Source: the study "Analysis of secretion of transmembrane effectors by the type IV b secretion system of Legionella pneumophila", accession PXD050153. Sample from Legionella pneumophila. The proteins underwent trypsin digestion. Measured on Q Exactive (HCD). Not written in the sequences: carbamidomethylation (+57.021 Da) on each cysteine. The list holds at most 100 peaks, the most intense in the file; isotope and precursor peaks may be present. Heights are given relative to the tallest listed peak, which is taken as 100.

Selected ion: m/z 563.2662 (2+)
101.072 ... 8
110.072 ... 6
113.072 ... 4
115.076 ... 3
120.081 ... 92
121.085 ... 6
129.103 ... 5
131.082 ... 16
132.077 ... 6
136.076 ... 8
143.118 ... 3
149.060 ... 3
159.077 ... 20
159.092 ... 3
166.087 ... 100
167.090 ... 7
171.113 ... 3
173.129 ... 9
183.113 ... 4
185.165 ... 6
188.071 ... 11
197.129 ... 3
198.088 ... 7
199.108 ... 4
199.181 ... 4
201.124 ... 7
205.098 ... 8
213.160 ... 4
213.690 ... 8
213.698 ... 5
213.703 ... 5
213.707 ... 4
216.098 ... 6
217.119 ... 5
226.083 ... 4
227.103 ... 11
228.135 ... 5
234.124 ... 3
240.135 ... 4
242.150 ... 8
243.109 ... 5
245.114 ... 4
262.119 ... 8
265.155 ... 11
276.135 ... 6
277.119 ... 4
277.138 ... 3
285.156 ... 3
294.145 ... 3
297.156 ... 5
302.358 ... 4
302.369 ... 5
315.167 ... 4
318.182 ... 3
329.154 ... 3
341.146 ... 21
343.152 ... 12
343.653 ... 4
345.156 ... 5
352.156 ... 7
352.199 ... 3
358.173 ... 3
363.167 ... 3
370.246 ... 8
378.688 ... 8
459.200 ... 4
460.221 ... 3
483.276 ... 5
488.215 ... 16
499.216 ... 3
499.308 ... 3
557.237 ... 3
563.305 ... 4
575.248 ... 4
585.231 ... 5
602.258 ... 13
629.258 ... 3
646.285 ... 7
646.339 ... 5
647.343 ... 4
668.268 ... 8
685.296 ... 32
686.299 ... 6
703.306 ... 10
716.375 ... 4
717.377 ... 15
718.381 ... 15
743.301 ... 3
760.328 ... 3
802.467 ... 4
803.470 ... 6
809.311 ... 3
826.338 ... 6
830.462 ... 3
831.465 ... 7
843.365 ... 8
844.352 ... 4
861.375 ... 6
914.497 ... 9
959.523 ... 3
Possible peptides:
- ASPENFNTVF: 0.99
Modified residues: none; Elemental formula: C51H72N12O17; Calculated mass: 1124.5138 Da; Share of listed intensity explained: 46%; Bonds covered: 6 of 9; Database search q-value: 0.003; Protein: Uncharacterized protein (Q9RDY7); Protein positions: 103-112; Species: Legionella pneumophila; Neutral mass: 1124.518 Da; Order taken from the database: A1-S2, P3-N5
Fragment annotation: 166.087 -> y1 | 265.155 -> y2 | 159.077 -> b2 | 499.216 -> b5 | 646.285 -> b6 | 760.328 -> b7 | 861.375 -> b8 | 629.258 -> b6-NH3 | 743.301 -> b7-NH3 | 843.365 -> b8-H2O | 844.352 -> b8-NH3 | 131.082 -> a2 | 228.135 -> a3 | 297.156 -> int. NTV-H2O | 315.167 -> int. NTV | 341.146 -> int. PEN | 345.156 -> int. FNT-H2O | 363.167 -> int. FNT | 488.215 -> int. PENF | 602.258 -> int. PENFN | 703.306 -> int. PENFNT | 120.081 -> F immonium | 121.085 -> F immonium iso1 | 167.090 -> y1 iso1